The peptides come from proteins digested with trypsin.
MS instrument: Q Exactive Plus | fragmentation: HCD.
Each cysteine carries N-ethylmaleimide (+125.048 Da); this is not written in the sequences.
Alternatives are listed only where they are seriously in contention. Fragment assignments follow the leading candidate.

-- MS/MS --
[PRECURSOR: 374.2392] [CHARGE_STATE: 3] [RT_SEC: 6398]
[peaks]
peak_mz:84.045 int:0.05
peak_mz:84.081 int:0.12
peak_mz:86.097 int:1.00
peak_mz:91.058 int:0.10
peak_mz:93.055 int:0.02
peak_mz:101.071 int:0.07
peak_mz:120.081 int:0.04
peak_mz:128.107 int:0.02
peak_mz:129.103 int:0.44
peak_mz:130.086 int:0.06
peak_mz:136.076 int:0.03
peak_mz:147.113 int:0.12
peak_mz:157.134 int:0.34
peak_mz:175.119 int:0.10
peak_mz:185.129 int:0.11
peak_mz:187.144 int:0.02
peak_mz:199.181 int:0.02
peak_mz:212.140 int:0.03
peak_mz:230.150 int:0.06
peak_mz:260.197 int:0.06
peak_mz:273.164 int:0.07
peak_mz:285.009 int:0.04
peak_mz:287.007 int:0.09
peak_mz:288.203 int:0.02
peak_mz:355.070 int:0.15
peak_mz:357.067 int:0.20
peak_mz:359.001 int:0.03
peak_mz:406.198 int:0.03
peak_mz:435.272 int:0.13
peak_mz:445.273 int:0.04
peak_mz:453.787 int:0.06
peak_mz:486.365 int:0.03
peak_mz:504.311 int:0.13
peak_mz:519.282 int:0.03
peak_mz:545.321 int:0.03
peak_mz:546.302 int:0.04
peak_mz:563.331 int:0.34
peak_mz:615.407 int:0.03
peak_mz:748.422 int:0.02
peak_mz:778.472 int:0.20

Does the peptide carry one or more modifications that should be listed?
No.

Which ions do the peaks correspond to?
y1 (147.113); y2 (260.197); y3++ (187.144); y4 (486.365); y5 (615.407); y6 (778.472); y7++ (453.787); y8++ (504.311); b6 (748.422); y1-H2O (129.103); y1-NH3 (130.086); y7-NH3++ (445.273); YEL internal (406.198); YELL internal (519.282); immonium E-H2O (84.045); immonium K-NH3 (84.081); immonium L/I (86.097); immonium Y (136.076)

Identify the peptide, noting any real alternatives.
ITKYELLIK (confident, 99%)